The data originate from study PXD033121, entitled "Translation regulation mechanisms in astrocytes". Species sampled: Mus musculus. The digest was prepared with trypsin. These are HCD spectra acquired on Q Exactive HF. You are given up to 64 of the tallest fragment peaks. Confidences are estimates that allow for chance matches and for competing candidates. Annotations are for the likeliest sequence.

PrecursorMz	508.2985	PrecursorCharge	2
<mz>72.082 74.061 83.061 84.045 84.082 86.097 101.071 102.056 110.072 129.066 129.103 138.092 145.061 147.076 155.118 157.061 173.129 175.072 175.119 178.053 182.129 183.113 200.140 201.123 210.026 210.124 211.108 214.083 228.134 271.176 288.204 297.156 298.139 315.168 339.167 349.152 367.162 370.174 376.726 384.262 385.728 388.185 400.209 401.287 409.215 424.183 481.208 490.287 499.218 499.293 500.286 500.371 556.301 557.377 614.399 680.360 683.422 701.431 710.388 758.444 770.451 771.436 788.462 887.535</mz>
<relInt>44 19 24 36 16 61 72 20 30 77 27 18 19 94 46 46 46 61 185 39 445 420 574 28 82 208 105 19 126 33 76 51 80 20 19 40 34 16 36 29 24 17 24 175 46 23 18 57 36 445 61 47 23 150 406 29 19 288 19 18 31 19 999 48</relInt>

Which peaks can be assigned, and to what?
175.119 y1 +R; 288.204 y2 +L; 401.287 y3 +L; 557.377 y5 +GV; 614.399 y6 +G; 701.431 y7 +S; 788.462 y8 +S; 887.535 y9 +V; 228.134 b2 +QV; 315.168 b3 +S; 271.176 y2-NH3; 384.262 y3-NH3; 683.422 y7-H2O; 770.451 y8-H2O; 771.436 y8-NH3; 385.728 y8-H2O++; 210.124 b2-H2O; 211.108 b2-NH3; 297.156 b3-H2O; 298.139 b3-NH3; 499.218 b6-NH3; 710.388 b8-H2O; 101.071 a1; 200.140 a2; 499.293 parent-H2O++; 145.061 SG internal; 147.076 SS-CO internal; 157.061 SS-H2O internal; 175.072 SS internal; 72.082 Imm-V; 84.045 Imm-Q-NH3; 86.097 Imm-L/I

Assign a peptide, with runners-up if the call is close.
- QVSSGGVLLR | 99%

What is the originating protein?
Complement C1q subcomponent subunit C (C1qc, Q02105), residues 202 to 211; the same sequence is also encoded elsewhere (other genes: 1).

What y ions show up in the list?
y1, y2, y3, y5, y6, y7, y8 and y9.

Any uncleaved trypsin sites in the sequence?
None were missed.

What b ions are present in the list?
b2 and b3.